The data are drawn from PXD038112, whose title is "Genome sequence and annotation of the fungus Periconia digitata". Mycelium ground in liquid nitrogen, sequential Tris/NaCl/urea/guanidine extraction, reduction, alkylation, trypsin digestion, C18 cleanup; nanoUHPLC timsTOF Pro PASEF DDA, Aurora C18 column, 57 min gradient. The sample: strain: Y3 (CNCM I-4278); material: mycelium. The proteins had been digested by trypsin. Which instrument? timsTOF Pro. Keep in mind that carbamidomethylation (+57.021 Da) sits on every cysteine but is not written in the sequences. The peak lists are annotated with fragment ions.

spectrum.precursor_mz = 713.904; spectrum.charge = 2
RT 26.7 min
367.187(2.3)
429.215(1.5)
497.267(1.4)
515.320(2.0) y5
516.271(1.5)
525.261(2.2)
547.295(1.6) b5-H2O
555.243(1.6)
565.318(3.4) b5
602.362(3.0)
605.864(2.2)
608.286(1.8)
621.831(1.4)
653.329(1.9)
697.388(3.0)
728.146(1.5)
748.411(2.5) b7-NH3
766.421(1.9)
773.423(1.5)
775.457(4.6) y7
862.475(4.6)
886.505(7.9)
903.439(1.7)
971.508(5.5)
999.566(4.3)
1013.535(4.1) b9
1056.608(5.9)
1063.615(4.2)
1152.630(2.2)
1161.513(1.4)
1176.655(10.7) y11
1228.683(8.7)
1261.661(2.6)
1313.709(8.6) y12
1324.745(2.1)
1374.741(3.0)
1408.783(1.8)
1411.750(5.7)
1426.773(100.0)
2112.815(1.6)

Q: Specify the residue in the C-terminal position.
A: Lysine [K].

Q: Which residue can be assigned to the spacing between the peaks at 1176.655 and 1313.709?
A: The match is histidine (H): gap 137.054, residue mass 137.059.

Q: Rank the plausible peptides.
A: LHNSISLFTPVAK
Confidence: very strong, 99%

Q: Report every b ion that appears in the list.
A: b5 and b9.

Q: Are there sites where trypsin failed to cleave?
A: There are none.

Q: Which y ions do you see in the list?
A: y5, y7, y11 and y12.

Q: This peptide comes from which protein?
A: Carboxylic ester hydrolase (PDIGIT_LOCUS9791, A0A9W4UKR8), residues 160 to 172.